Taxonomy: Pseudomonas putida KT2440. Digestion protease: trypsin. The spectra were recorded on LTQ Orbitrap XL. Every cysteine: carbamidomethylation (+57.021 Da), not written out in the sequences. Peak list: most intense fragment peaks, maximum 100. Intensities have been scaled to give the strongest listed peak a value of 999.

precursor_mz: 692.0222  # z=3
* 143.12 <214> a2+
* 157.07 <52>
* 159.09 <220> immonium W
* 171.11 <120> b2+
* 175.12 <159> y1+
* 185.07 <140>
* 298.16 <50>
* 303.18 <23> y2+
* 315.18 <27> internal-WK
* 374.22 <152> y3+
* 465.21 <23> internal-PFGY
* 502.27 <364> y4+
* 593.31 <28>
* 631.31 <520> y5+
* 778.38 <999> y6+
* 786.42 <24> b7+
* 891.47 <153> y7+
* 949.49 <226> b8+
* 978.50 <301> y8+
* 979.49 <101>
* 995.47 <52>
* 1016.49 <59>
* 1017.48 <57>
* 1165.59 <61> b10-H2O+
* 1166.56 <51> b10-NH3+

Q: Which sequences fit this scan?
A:
#1 AVWKPFGYFSLFEQAQR (99%)

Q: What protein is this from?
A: DUF4917 domain-containing protein (PP_1406, Q88N10), residues 32 to 48.

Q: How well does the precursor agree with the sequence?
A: The calculated m/z comes out at 692.0230, for an error of -1.2 ppm.

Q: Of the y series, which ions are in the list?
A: y1, y2, y3, y4, y5, y6, y7 and y8.